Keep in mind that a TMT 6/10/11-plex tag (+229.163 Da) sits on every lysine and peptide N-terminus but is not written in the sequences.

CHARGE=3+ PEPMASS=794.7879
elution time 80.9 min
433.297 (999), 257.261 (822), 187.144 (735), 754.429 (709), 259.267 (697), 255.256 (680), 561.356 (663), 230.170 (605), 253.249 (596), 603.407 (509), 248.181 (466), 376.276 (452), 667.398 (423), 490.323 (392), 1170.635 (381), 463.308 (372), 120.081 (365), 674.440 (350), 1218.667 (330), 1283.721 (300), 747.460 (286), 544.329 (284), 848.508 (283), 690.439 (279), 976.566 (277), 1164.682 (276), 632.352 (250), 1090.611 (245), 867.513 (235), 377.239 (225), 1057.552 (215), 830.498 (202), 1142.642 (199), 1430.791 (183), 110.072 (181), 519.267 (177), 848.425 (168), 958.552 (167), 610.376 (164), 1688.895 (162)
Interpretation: FLLSGTQNQPSLLSGFSK
Conf.: 0.99
Elemental formula: C103[13C]8H178N24[15N]2O31 | Share of listed intensity explained: 44% | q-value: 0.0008
Fragment matches: {"120.081": "imm. F", "230.170": "cleaved tag", "376.276": "y1", "377.239": "b1", "463.308": "y2", "490.323": "b2", "603.407": "b3", "610.376": "y3", "667.398": "y4", "690.439": "b4", "747.460": "b5", "754.429": "y5", "830.498": "b6-H2O", "848.508": "b6", "867.513": "y6", "958.552": "b7-H2O", "976.566": "b7", "1090.611": "b8", "1164.682": "y9", "1218.667": "b9"}

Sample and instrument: The biological material was derived from Lathyrus oleraceus subsp. oleraceus. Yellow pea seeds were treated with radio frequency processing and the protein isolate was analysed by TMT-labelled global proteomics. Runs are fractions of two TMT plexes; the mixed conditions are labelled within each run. The sample: material: seed protein isolate. Protein digestion was performed with trypsin. Instrument used: Q Exactive.